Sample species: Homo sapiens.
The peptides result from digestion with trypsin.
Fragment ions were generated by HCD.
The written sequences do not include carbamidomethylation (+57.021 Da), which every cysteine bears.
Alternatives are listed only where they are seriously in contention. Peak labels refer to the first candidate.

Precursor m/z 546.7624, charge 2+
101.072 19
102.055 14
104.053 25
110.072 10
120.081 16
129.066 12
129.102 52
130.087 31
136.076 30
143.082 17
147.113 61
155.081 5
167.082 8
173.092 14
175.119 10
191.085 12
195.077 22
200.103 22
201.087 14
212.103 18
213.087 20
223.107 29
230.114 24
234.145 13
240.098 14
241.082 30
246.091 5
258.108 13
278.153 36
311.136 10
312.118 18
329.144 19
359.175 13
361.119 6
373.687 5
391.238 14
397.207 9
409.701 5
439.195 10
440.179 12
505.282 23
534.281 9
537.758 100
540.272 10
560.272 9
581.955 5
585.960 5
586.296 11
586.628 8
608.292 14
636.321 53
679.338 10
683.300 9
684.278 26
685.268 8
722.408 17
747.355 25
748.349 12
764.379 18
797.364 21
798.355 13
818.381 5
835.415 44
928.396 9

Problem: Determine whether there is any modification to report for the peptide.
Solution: Modifications to report: none.

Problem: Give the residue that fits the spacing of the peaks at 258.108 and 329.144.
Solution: The interval measures 71.036 and matches alanine (A), residue mass 71.037.

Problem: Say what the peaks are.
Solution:
  147.11 y1+
  278.15 y2+
  391.24 y3+
  505.28 y4+
  636.32 y5+
  764.38 y6+
  835.42 y7+
  258.11 b2+
  329.14 b3+
  129.10 y1-H2O+
  130.09 y1-NH3+
  747.36 y6-NH3+
  409.70 y7-NH3++
  240.10 b2-H2O+
  241.08 b2-NH3+
  311.14 b3-H2O+
  312.12 b3-NH3+
  439.20 b4-H2O+
  440.18 b4-NH3+
  684.28 b6-H2O+
  797.36 b7-H2O+
  928.40 b8-H2O+
  101.07 a1+
  230.11 a2+
  537.76 p-H2O++
  173.09 int EA-CO
  200.10 int AQ
  201.09 int EA
  246.09 int MN
  359.18 int MNL
  102.06 E immonium
  104.05 M immonium

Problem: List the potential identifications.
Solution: QEAQMNLMK (99%)